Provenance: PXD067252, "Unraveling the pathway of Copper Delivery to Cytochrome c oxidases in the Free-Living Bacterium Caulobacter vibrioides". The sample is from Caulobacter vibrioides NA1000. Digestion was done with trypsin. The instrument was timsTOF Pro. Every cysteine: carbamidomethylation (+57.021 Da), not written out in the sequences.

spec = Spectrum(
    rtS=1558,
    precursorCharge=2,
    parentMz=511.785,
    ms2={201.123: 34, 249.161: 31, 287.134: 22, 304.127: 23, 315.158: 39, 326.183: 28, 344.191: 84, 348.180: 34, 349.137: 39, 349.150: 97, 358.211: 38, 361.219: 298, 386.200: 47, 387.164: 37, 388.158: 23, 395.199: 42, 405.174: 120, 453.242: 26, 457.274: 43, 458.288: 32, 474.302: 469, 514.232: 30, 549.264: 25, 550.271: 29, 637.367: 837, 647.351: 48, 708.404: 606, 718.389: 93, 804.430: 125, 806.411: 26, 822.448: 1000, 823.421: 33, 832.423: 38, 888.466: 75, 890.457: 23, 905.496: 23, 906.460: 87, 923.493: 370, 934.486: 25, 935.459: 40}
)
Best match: VTNAYISVR (99%)
Molecular formula: C45H75N13O14
Calculated mass: 1021.5556 Da
Share of listed intensity explained: 81%
Backbone bonds with an ion: 6 of 8
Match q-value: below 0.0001
Protein match: Type I secretion outer membrane protein RsaFa (rsaFa, A0A0H3C731)
Protein positions: 144-152
Precursor neutral mass: 1021.555 Da
Explained peaks: 201.123 is b_2, 287.134 is internal TNA, 344.191 is y_3-NH3, 349.150 is internal NAY, 361.219 is y_3, 386.200 is b_4, 453.242 is y_8-H2O++, 457.274 is y_4-NH3, 474.302 is y_4, 549.264 is b_5, 637.367 is y_5, 708.404 is y_6, 804.430 is y_7-H2O, 822.448 is y_7, 906.460 is y_8-NH3, 923.493 is y_8